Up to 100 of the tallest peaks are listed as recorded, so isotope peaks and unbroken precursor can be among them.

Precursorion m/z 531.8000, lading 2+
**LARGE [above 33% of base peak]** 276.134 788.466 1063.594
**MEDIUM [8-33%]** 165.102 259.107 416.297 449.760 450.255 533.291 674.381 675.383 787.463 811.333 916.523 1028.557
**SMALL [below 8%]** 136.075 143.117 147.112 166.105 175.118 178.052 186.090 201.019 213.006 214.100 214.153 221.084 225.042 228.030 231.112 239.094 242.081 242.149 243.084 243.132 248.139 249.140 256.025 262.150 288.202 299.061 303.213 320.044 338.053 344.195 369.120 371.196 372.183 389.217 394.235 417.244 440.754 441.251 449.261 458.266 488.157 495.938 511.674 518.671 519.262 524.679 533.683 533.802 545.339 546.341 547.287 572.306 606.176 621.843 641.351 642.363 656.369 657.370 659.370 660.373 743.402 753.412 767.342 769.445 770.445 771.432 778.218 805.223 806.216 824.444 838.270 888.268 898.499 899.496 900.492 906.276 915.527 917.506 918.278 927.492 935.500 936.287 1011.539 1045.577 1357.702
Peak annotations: 147.112 is y1, 303.213 is y2, 416.297 is y3, 545.339 is y4, 674.381 is y5, 787.463 is y6, 394.235 is y6(2+), 915.527 is y7, 458.266 is y7(2+), 276.134 is b2, 389.217 is b3, 656.369 is y5-H2O, 770.445 is y6-NH3, 898.499 is y7-NH3, 449.261 is y7-H2O(2+), 259.107 is b2-NH3, 248.139 is a2, 249.140 is a2 iso1
Ranked matches:
  FQLEELRK 0.99
Modifications: none
Chemical formula: C48H79N13O14
Theoretical neutral mass: 1061.5869 Da
Mass error: -1.4 ppm
Bonds covered: 7 of 7
Source protein: Ataxin-2-like protein (ATXN2L, Q8WWM7)
Position in protein: 540-547
Observed mass: 1061.585 Da
Residues whose order the peaks leave open: none

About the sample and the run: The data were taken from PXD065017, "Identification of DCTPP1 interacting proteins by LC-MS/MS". organism=Homo sapiens. The proteins underwent trypsin digestion. The instrument in this experiment was Orbitrap Eclipse. The peak lists were processed by MaxQuant, which moves fragments of known charge to their 1+ m/z.